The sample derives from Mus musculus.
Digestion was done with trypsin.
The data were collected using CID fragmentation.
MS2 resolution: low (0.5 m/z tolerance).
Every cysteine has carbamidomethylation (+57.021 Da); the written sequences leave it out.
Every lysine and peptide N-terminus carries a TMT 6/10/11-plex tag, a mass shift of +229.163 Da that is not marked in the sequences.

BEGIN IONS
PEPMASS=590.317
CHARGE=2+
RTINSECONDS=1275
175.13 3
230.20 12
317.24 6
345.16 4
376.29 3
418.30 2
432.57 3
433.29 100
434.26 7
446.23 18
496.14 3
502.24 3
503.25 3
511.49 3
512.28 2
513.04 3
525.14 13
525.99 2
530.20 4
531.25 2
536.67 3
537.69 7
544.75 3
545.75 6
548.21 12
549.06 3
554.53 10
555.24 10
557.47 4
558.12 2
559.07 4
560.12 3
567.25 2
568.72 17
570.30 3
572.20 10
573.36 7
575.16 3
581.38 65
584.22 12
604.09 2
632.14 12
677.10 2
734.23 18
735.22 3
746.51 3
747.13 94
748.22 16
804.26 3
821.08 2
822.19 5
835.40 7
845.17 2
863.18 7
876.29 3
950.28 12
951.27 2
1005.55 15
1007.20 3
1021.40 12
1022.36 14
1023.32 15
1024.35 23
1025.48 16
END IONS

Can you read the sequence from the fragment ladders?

The neutral mass is 1178.619 Da for the 2+ precursor at m/z 590.317.

y ladder, starting at 19.018 for water plus a proton, read from the C-terminus:
y1 376.29: +357.27 = K(+229.16)
y2 433.29: +57.00 = G
y3 548.21: +114.92 = D
y4 677.10: +128.89 = E
y5 734.23: +57.13 = G
y6 863.18: +128.95 = E
MH+ minus the last y ion: 316.45 = S with the terminal +229.16

For the b series, read from the N-terminus and start from a proton (1.007):
b1 317.24: +316.23 = S with the terminal +229.16
b2 446.23: +128.99 = E
b? 632.14: +185.91 = a gap consistent with W, or A + D, or E + G, or S + V
b? 747.13: +114.99 = D
b? 804.26: +57.13 = G
End of the b ladder to MH+ - H2O: 357.36 = K(+229.16)

The matched peptide reads SEGEDGK and has a calculated mass of 1178.618 Da.

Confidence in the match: firm, 99%
Assignments: b1 (317.24), y1 (376.29), y2 (433.29), y2 isotope (434.26), b2 (446.23), y3-H2O (530.20), y3 (548.21), y3 isotope (549.06), precursor-H2O 2+ (581.38), b4 (632.14), y4 (677.10), y5 (734.23), y5 isotope (735.22), b5 (747.13), b5 isotope (748.22), b6 (804.26), y6 (863.18)